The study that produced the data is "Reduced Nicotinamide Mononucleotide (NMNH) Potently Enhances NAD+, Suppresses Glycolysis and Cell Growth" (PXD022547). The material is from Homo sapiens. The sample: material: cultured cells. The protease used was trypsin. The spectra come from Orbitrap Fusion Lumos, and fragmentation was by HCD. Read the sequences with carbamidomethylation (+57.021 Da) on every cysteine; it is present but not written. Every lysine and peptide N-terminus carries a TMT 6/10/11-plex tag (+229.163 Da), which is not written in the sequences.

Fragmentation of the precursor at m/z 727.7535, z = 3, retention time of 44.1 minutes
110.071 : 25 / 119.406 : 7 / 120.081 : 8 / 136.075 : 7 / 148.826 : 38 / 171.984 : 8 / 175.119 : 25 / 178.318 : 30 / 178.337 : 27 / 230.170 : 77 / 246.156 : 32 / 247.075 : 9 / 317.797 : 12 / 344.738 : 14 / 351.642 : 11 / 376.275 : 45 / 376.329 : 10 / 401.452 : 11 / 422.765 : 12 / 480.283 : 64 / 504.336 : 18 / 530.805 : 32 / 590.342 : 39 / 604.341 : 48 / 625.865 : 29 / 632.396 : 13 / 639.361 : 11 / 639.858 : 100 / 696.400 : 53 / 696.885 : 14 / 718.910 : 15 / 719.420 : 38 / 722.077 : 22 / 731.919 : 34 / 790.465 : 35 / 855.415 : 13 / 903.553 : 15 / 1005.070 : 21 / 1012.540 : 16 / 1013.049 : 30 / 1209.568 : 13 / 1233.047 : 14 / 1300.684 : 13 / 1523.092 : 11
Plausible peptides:
* EKQDTFALASQQK (firm, 99%)
Molecular formula: C88[13C]12H164N21[15N]3O29
Error: -1.1 ppm
Explained intensity: 55%
Backbone bonds with an ion: 10 of 12
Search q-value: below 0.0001
From protein: 3-ketoacyl-CoA thiolase, peroxisomal (ACAA1, P09110)
Species: Homo sapiens
Observed mass: 2180.239 Da
Peak assignments: 376.28 (y1); 504.34 (y2); 632.40 (y3); 719.42 (y4); 790.47 (y5); 903.55 (y6); 422.77 (b3^2); 480.28 (b4^2); 530.81 (b5^2); 604.34 (b6^2); 639.86 (b7^2); 696.40 (b8^2); 731.92 (b9^2); 722.08 (precursor-NH3^3); 120.08 (immonium F); 230.17 (tag ion)